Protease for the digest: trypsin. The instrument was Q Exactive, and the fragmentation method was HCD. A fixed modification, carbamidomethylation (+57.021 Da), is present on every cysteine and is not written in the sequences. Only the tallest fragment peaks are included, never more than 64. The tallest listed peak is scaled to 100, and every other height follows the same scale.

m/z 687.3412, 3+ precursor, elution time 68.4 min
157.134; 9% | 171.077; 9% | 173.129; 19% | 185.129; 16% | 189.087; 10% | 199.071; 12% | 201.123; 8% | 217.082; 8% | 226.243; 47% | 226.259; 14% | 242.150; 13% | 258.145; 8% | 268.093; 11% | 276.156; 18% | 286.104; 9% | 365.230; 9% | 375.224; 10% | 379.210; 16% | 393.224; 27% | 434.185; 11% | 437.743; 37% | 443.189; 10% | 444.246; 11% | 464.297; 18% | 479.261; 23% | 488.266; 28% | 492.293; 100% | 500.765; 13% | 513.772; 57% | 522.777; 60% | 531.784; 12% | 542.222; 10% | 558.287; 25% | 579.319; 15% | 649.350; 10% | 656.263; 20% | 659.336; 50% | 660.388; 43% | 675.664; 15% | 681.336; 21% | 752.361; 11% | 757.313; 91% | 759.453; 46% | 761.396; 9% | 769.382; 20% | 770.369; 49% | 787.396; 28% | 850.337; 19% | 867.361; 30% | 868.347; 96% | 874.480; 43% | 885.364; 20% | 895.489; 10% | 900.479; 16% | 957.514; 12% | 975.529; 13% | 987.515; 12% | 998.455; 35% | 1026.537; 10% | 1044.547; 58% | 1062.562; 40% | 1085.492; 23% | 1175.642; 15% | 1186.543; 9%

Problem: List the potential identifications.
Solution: IAAHVPAVDTSLQTNS[Phospho]VEK (prob. 0.99)

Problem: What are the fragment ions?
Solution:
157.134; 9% a2 | 171.077; 9% int TS-H2O | 173.129; 19% int SL-CO | 185.129; 16% b2 | 189.087; 10% int TS | 199.071; 12% int DT-H2O | 201.123; 8% int SL | 217.082; 8% int DT | 226.243; 47% unassigned | 226.259; 14% unassigned | 242.150; 13% int LQ | 258.145; 8% y2-H2O | 268.093; 11% unassigned | 276.156; 18% y2 | 286.104; 9% unassigned | 365.230; 9% a4 | 375.224; 10% y3 | 379.210; 16% int AAHV | 393.224; 27% b4 | 434.185; 11% y7-H2O++ | 437.743; 37% b9++ | 443.189; 10% y7++ | 444.246; 11% y4-H3PO4 | 464.297; 18% a5 | 479.261; 23% b10-H2O++ | 488.266; 28% b10++ | 492.293; 100% b5 | 500.765; 13% unassigned | 513.772; 57% unassigned | 522.777; 60% b11-H2O++ | 531.784; 12% b11++ | 542.222; 10% y4 | 558.287; 25% y5-H3PO4 | 579.319; 15% b12-H2O++ | 649.350; 10% unassigned | 656.263; 20% y5 | 659.336; 50% y6-H3PO4 | 660.388; 43% b7 | 675.664; 15% unassigned | 681.336; 21% precursor-H2O+++ | 752.361; 11% unassigned | 757.313; 91% y6 | 759.453; 46% b8 | 761.396; 9% unassigned | 769.382; 20% unassigned | 770.369; 49% unassigned | 787.396; 28% y7-H3PO4 | 850.337; 19% unassigned | 867.361; 30% y7-H2O | 868.347; 96% y7-NH3 | 874.480; 43% b9 | 885.364; 20% y7 | 895.489; 10% unassigned | 900.479; 16% y8-H3PO4 | 957.514; 12% b10-H2O | 975.529; 13% b10 | 987.515; 12% y9-H3PO4 | 998.455; 35% y8 | 1026.537; 10% unassigned | 1044.547; 58% b11-H2O | 1062.562; 40% b11 | 1085.492; 23% y9 | 1175.642; 15% b12 | 1186.543; 9% y10

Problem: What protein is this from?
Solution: Protein ESSENTIAL FOR POTEXVIRUS ACCUMULATION 1 (EXA1, Q9FMM3), residues 1355 to 1373; number of other genes with the same peptide: 4.

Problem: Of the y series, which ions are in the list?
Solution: y2, y3, y4, y5, y6, y7, y8, y9 and y10.

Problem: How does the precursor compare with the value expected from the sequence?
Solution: We calculate m/z 687.3402, so the error is +1.5 ppm.

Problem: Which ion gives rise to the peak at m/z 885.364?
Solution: The peak at m/z 885.364 belongs to y7, i.e. the last 7 residues (QTNSVEK), charge 1+.